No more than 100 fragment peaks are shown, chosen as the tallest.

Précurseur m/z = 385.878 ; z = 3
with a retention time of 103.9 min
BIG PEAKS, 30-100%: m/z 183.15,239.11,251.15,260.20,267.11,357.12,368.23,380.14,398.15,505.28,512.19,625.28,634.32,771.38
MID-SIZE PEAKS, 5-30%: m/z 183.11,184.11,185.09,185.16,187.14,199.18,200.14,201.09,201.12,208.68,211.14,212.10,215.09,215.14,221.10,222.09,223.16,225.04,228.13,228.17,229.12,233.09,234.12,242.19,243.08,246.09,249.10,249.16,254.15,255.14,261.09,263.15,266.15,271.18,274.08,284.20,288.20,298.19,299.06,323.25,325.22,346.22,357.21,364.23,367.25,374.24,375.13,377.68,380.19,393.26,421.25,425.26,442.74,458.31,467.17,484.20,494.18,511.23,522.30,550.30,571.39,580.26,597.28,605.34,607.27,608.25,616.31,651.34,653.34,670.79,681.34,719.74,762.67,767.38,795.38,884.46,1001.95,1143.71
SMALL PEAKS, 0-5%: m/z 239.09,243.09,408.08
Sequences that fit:
1. TGLLHEMNLK | 0.99
Mods: none
Calculated monoisotopic mass: 1154.6118 Da
Intensity explained: 39%
Bond coverage: 6 of 9
Taxon: Chlorobaculum tepidum
Measured neutral mass: 1154.612 Da
Matched peaks:
ion	m/z
y2-H2O	242.19
b3-H2O	254.15
y2	260.20
int GLL	284.20
int EMN-H2O	357.12
y3-NH3	357.21
int LLH	364.23
y3	374.24
int EMN	375.13
y6-NH3²⁺	377.68
int HEM-H2O	380.14
int LHE	380.19
int HEM	398.15
int GLLH	421.25
y7²⁺	442.74
y4	505.28
int LHEM	511.23
int HEMN	512.19
b5	522.30
y5-H2O	616.31
y5	634.32
b6	651.34
y6	771.38
y7	884.46

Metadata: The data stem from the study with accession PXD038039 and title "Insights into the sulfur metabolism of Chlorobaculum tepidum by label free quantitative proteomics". Biological source: Chlorobaculum tepidum TLS. Sample conditions: material: whole cell lysate; time: 40 hours post incubation. Digestion was done with trypsin. Tandem mass spectra were obtained by HCD.